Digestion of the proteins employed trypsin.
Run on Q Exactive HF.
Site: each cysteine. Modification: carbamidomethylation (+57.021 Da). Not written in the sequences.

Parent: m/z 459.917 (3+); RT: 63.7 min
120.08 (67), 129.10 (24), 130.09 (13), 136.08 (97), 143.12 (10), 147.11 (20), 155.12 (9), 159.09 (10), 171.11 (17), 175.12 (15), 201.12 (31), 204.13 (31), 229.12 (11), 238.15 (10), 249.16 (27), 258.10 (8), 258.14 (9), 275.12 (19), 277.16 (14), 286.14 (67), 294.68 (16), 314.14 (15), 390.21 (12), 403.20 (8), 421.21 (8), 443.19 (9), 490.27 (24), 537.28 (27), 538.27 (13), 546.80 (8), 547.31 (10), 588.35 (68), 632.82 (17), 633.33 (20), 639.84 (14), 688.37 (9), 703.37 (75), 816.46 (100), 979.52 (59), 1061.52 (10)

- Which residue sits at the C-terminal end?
  K, lysine.

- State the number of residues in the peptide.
  12 residues.

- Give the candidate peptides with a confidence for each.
  IGDLYIDLRDGK
Chance of being right: 99%

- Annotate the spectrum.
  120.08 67 none
129.10 24 y1-H2O
130.09 13 y1-NH3
136.08 97 imm(Y)
143.12 10 a2
147.11 20 y1
155.12 9 none
159.09 10 none
171.11 17 b2
175.12 15 none
201.12 31 int(DL-CO)
204.13 31 y2
229.12 11 int(DL)
238.15 10 none
249.16 27 int(LY-CO)
258.10 8 none
258.14 9 a3
275.12 19 none
277.16 14 int(LY)
286.14 67 b3
294.68 16 y5^2
314.14 15 none
390.21 12 none
403.20 8 none
421.21 8 none
443.19 9 none
490.27 24 y8^2
537.28 27 none
538.27 13 none
546.80 8 y9^2
547.31 10 y9^2 13C
588.35 68 y5
632.82 17 y11^2
633.33 20 none
639.84 14 none
688.37 9 none
703.37 75 y6
816.46 100 y7
979.52 59 y8
1061.52 10 none

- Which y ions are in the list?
  y1, y2, y5, y6, y7, y8, y9 and y11.

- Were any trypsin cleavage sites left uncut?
  1 found, after R9.

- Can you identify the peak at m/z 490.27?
  The ion observed at m/z 490.27 is y8^2. It represents the last 8 residues (YIDLRDGK), charge 2+.